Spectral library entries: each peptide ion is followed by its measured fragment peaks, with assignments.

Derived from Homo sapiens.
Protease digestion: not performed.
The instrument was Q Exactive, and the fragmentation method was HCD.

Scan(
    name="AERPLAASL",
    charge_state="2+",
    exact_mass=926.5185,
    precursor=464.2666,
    moz=[796.432, 778.425, 768.434, 727.451, 709.399, 681.406, 668.330, 641.323, 638.362, 614.363, 613.331, 610.368, 567.328, 544.243, 455.261, 449.789, 449.290, 398.721, 357.189, 356.741, 355.202, 342.263, 314.207, 307.685, 272.161, 229.119, 219.134, 217.082, 204.160, 201.124, 201.087, 197.129, 192.159, 189.088, 187.072, 183.149, 177.087, 173.129, 173.092, 169.134, 159.077, 155.081, 141.066, 136.076, 135.044, 132.102, 129.102, 123.117, 122.081, 120.081, 118.087, 116.071, 110.072, 104.071, 102.055, 101.071, 97.065, 90.055, 86.097, 84.081, 84.045, 74.061, 72.082, 70.066],
    relInt=[16, 6, 3, 3, 32, 11, 4, 4, 16, 34, 11, 3, 5, 3, 5, 4, 3, 3, 6, 3, 4, 5, 4, 18, 3, 3, 31, 6, 3, 8, 23, 4, 3, 6, 11, 4, 6, 6, 11, 3, 12, 3, 5, 7, 4, 46, 17, 3, 18, 8, 8, 5, 6, 12, 8, 3, 3, 3, 100, 14, 7, 3, 41, 38],
    ion=["b8", "b8-H2O", "a8", "y7", "b7", "a7", "", "", "b6", "", "", "a6", "b5", "", "precursor-H2O++", "", "", "b8++", "b3", "", "b7++", "", "", "", "y3-H2O", "", "y2", "", "", "y2-H2O", "b2", "", "", "", "", "", "", "", "a2", "", "int. AS", "", "int. AS-H2O", "", "", "y1", "", "", "", "", "", "", "", "", "imm E", "", "", "", "imm L/I", "", "imm E-H2O", "", "", "imm P"]
)
Certainty: very strong

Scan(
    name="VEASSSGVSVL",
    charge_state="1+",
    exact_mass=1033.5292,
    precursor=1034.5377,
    moz=[1018.490, 1016.525, 1015.552, 1006.525, 988.564, 987.585, 903.441, 885.433, 867.418, 804.371, 786.362, 768.348, 717.342, 699.330, 689.347, 681.323, 671.337, 669.283, 654.309, 636.310, 634.355, 624.294, 618.270, 612.298, 605.315, 600.262, 582.254, 570.285, 560.196, 555.272, 543.245, 517.263, 499.253, 489.229, 471.223, 468.244, 457.112, 439.101, 438.201, 430.231, 418.196, 415.196, 412.220, 400.182, 397.207, 387.189, 383.229, 369.177, 331.162, 313.153, 300.155, 286.177, 243.135, 229.119, 226.119, 217.082, 213.087, 147.102, 129.103, 115.059, 86.097, 84.081, 73.066, 72.082],
    relInt=[24, 46, 22, 85, 32, 44, 29, 50, 12, 42, 100, 49, 87, 57, 28, 38, 22, 11, 11, 29, 43, 21, 58, 22, 42, 50, 30, 22, 20, 22, 22, 12, 30, 11, 12, 19, 69, 51, 19, 24, 31, 12, 28, 35, 12, 28, 88, 11, 12, 11, 32, 12, 11, 27, 21, 11, 11, 61, 48, 13, 48, 35, 25, 22],
    ion=["", "precursor-H2O", "", "", "", "", "b10", "b10-H2O", "", "b9", "b9-H2O", "", "b8", "b8-H2O", "a8", "", "", "", "", "", "", "", "b7", "", "", "b7-H2O", "", "", "", "", "b6-H2O", "", "", "", "", "", "", "", "", "", "", "", "", "", "", "b4", "", "", "int. SSGV", "", "b3", "int. VSV", "", "b2", "", "", "", "", "", "", "imm L/I", "", "", "imm V"]
)
Certainty: very strong

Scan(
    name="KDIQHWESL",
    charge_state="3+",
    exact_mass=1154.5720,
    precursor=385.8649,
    moz=[622.331, 586.380, 585.377, 512.745, 506.781, 503.742, 485.287, 469.231, 460.771, 460.265, 404.709, 379.214, 368.202, 357.219, 318.215, 302.195, 286.139, 285.186, 284.685, 284.186, 272.136, 265.143, 258.145, 247.133, 247.096, 243.148, 234.178, 219.135, 202.107, 193.138, 187.072, 186.088, 184.133, 177.113, 175.119, 173.093, 166.123, 159.092, 147.102, 143.094, 136.076, 133.086, 132.102, 132.066, 130.065, 129.102, 124.112, 123.117, 122.081, 120.081, 119.049, 118.087, 110.072, 104.071, 103.040, 102.092, 102.055, 101.071, 89.060, 86.097, 86.061, 84.081, 84.045, 81.070],
    relInt=[12, 12, 6, 6, 4, 5, 4, 7, 4, 3, 4, 4, 5, 4, 3, 4, 8, 8, 6, 4, 3, 9, 3, 5, 8, 6, 6, 3, 19, 11, 9, 3, 6, 4, 4, 4, 3, 18, 9, 9, 5, 11, 25, 14, 8, 23, 4, 16, 15, 11, 4, 3, 12, 17, 3, 11, 8, 3, 14, 100, 3, 32, 8, 3],
    ion=["b5", "", "", "b8++", "", "b8-H2O++", "", "b7++", "", "", "b6++", "", "", "", "", "", "", "", "", "", "", "", "", "", "", "", "", "y2", "", "", "", "", "", "", "", "", "", "imm W", "", "", "", "", "y1", "", "", "", "", "", "", "", "", "", "imm H", "", "", "", "imm E", "imm Q", "", "imm L/I", "", "imm K-NH3", "imm E-H2O", ""]
)
Certainty: very strong

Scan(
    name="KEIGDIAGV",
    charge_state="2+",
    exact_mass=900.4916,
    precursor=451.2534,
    moz=[784.419, 766.405, 756.424, 727.399, 709.385, 699.400, 671.338, 658.358, 656.362, 638.352, 628.368, 614.316, 596.307, 543.279, 525.266, 499.289, 497.273, 485.270, 470.263, 442.265, 428.251, 415.185, 399.225, 397.174, 371.230, 364.202, 359.229, 357.177, 353.218, 329.182, 314.687, 286.140, 258.145, 246.145, 240.134, 230.150, 201.123, 197.165, 185.129, 175.108, 157.098, 155.118, 132.102, 129.102, 129.066, 122.082, 118.087, 118.078, 102.055, 97.069, 86.097, 84.081, 72.930, 72.082],
    relInt=[18, 3, 3, 27, 4, 6, 4, 2, 36, 3, 5, 7, 1, 18, 9, 2, 3, 1, 5, 4, 3, 1, 3, 2, 12, 3, 1, 9, 2, 3, 3, 9, 6, 11, 6, 1, 3, 1, 3, 100, 12, 2, 4, 53, 6, 2, 58, 1, 2, 2, 28, 19, 1, 63],
    ion=["b8", "b8-H2O", "a8", "b7", "b7-H2O", "a7", "", "", "b6", "b6-H2O", "a6", "", "", "b5", "b5-H2O", "", "", "", "", "", "b4", "int. EIGD", "int. IGDI", "", "b3", "b7++", "y4", "int. GDIA", "b3-H2O", "", "", "int. IGD", "b2", "y3", "b2-H2O", "a2", "", "", "int. IA", "y2", "y2-H2O", "", "", "", "int. AG", "", "y1", "", "imm E", "", "imm L/I", "imm K-NH3", "", "imm V"]
)
Certainty: very strong